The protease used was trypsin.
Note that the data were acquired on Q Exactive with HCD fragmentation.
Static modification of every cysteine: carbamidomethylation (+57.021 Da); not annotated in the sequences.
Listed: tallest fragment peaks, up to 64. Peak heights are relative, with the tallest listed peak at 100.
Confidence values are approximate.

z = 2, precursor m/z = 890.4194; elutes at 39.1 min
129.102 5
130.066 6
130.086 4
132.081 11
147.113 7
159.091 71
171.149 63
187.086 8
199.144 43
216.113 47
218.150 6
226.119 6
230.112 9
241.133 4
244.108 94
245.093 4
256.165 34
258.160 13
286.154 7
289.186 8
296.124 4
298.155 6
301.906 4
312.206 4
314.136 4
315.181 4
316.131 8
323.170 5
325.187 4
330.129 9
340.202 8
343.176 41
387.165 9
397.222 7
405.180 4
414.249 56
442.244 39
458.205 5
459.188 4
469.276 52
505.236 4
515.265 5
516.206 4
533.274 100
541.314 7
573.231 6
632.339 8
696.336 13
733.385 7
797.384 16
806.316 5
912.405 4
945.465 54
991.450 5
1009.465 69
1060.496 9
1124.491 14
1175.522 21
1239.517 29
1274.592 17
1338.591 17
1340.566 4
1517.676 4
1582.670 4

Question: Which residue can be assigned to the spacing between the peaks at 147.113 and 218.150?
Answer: The difference is 71.037, which corresponds to alanine (A), residue mass 71.037.

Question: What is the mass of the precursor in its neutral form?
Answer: Multiplying (m/z − 1.00728) by 2 gives a neutral mass of 1778.824 Da.

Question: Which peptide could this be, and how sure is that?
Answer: VVGWVDDPDTYPM[Oxidation]AAK [99%]

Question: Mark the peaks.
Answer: 147.113 [y1], 218.150 [y2], 289.186 [y3], 533.274 [y5], 696.336 [y6], 797.384 [y7], 912.405 [y8], 1009.465 [y9], 505.236 [y9++], 1124.491 [y10], 1239.517 [y11], 1338.591 [y12], 199.144 [b2], 256.165 [b3], 442.244 [b4], 541.314 [b5], 129.102 [y1-H2O], 130.086 [y1-NH3], 469.276 [y5-CH4SO], 632.339 [y6-CH4SO], 733.385 [y7-CH4SO], 945.465 [y9-CH4SO], 991.450 [y9-H2O], 1060.496 [y10-CH4SO], 1175.522 [y11-CH4SO], 1274.592 [y12-CH4SO], 171.149 [a2], 414.249 [a4], 216.113 [int. GW-CO], 244.108 [int. GW], 258.160 [int. WV-CO], 286.154 [int. WV], 296.124 [int. PDT-H2O], 314.136 [int. PDT], 316.131 [int. PM[Oxidation]A], 330.129 [int. VDD], 343.176 [int. VGW], 458.205 [int. GWVD], 516.206 [int. WVDD], 159.091 [imm W]

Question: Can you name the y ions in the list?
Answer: y1, y2, y3, y5, y6, y7, y8, y9, y10, y11 and y12.

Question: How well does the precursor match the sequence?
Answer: Error in ppm: +3.2 (calculated m/z 890.4165).

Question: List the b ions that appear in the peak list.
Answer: b2, b3, b4 and b5.

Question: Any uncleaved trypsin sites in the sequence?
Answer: No.